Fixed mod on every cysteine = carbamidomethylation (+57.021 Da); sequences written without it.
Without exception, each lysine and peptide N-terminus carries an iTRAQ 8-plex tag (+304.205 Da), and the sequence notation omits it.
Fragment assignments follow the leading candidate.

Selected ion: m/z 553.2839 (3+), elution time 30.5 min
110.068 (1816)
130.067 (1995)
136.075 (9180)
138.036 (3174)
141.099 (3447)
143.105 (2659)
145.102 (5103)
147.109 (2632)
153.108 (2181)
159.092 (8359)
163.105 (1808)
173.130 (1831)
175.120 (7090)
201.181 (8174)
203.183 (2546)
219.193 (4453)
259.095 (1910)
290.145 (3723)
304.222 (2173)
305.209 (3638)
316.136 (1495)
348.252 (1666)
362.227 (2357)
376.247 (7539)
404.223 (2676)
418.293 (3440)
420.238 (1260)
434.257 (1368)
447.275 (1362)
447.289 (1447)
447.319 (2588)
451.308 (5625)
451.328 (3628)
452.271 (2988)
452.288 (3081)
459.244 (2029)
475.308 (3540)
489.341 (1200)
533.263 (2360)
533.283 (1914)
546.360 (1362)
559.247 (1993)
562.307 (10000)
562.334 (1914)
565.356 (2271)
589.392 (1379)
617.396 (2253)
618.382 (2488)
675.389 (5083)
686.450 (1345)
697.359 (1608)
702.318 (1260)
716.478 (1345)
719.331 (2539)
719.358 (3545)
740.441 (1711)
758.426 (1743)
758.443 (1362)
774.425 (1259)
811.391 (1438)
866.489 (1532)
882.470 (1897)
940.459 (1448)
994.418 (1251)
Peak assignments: {"175.120": "y1 +R", "404.223": "y4 +SAA", "533.263": "y5 +E", "719.358": "y6 +W", "376.247": "b1 +A", "447.289": "b2 +A", "562.307": "b3 +D", "675.389": "b4 +L", "702.318": "y6-NH3", "758.443": "b5-H2O", "348.252": "a1", "136.075": "immonium Y", "159.092": "immonium W", "305.209": "whole tag"}
Best match: AADLTYWESAAR (99%)
Modified residues: only the fixed ones | Theoretical neutral mass: 1656.8414 Da | Mass error: -7.0 ppm | Backbone bonds with an ion: 8 of 11 | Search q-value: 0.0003 | Order taken from the database: T5-Y6, S9-A11

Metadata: Sample species: Arachis hypogaea. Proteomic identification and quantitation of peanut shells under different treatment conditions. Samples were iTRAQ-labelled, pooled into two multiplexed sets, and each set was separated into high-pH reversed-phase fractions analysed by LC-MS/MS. Experimental condition: run type: fraction series; material: shell; extract: high-pH reversed-phase peptide fraction; itraq channels: mixed treatment conditions. Digestion was done with trypsin. Instrument for these spectra: TripleTOF 5600.